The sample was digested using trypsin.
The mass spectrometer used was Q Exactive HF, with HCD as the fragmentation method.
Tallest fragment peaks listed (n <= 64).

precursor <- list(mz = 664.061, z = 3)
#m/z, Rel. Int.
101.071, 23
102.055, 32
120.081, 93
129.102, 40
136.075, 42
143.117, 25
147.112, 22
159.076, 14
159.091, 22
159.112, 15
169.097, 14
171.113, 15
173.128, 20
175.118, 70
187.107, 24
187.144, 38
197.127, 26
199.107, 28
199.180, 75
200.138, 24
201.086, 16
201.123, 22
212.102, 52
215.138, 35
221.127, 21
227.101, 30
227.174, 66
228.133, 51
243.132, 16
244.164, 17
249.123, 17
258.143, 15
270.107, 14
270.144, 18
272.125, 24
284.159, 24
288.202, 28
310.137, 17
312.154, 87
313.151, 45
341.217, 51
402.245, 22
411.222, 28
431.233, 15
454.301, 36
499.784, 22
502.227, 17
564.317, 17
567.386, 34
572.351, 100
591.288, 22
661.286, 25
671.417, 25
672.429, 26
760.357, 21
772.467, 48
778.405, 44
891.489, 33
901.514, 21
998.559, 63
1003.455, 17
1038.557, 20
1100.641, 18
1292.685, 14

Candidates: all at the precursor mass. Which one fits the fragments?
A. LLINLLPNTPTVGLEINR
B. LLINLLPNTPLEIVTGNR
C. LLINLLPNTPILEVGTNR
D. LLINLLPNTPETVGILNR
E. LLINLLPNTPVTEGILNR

Answer: D
A count of matched b and y ions gives 8 for A, 7 for B, 7 for C, 11 for D and 9 for E.

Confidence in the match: 0.98
Fragment annotation:
- imm E, 102.055
- y1, 175.118
- a2, 199.180
- b2, 227.174
- TVG internal, 258.143
- PNT internal, 313.151
- LIN internal, 341.217
- y3, 402.245
- b4, 454.301
- y9++, 499.784
- b5, 567.386
- y5, 572.351
- y6, 671.417
- y7, 772.467
- y8, 901.514
- y9, 998.559
- y12-H2O, 1292.685
Probably co-isolated: VSTFLDVFIER/2 at m/z 663.36, with b2 187.107, y4 564.317, y6 778.405, y7 891.489, y8 1038.557